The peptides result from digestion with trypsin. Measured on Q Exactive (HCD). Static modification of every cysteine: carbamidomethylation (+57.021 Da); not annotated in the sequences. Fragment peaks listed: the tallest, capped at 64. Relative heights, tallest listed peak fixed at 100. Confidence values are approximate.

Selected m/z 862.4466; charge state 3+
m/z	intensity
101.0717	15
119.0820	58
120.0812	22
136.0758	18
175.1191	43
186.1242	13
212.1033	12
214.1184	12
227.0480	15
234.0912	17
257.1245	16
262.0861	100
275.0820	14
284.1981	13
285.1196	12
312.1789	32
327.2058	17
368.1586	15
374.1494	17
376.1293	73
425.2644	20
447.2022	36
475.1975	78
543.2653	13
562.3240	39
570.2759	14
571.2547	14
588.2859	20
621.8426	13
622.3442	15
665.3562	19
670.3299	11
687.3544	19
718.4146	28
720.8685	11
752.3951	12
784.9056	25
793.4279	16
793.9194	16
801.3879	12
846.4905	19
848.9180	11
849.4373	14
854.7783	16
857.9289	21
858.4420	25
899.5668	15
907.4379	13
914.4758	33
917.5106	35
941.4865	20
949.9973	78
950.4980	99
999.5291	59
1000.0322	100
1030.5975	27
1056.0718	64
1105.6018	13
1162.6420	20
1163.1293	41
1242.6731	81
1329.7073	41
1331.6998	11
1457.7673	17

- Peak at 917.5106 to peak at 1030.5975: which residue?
  A residue mass of 113.0841, that of leucine or isoleucine (L/I), matches the observed gap of 113.0869.

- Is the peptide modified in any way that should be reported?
  No, none to report.

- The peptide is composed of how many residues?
  Its length is 23 residues.

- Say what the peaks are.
  imm(Q): 101.0717
y_1: 175.1191
internal NV-CO: 186.1242
internal NV: 214.1184
a_2: 234.0912
internal QQ: 257.1245
b_2: 262.0861
internal CN: 275.0820
internal LVA: 284.1981
y_2: 312.1789
internal NVL: 327.2058
internal CNV: 374.1494
b_3: 376.1293
y_3: 425.2644
a_4: 447.2022
b_4: 475.1975
y_4: 562.3240
b_5-H2O: 570.2759
b_5-NH3: 571.2547
b_5: 588.2859
y_11++: 621.8426
y_11++ 13C: 622.3442
y_12++: 665.3562
b_6-NH3: 670.3299
b_6: 687.3544
y_6: 718.4146
y_13-NH3++: 720.8685
y_14-NH3++: 784.9056
y_14++: 793.4279
y_15-NH3++: 849.4373
y_15++: 857.9289
y_16++: 914.4758
y_8: 917.5106
y_17-NH3++: 941.4865
y_17++: 949.9973
y_17++ 13C: 950.4980
y_18++: 999.5291
y_18++ 13C: 1000.0322
y_9: 1030.5975
y_19++: 1056.0718
y_20++: 1105.6018
y_21++: 1162.6420
y_11: 1242.6731
y_12: 1329.7073
y_13: 1457.7673

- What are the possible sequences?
  TCNVLVALEQQSPDIAQGVHLHR
Est. probability: 0.99
Competing matches: none in contention

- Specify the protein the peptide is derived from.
  S-adenosylmethionine synthase (MAT1A, E1C735, Gallus gallus), residues 104 to 126.

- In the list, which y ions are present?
  y1, y2, y3, y4, y6, y8, y9, y11, y12, y13, y14, y15, y16, y17, y18, y19, y20 and y21.

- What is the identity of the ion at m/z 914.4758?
  Ion y_16++ is the peak at m/z 914.4758: the last 16 residues (LEQQSPDIAQGVHLHR), charge 2+.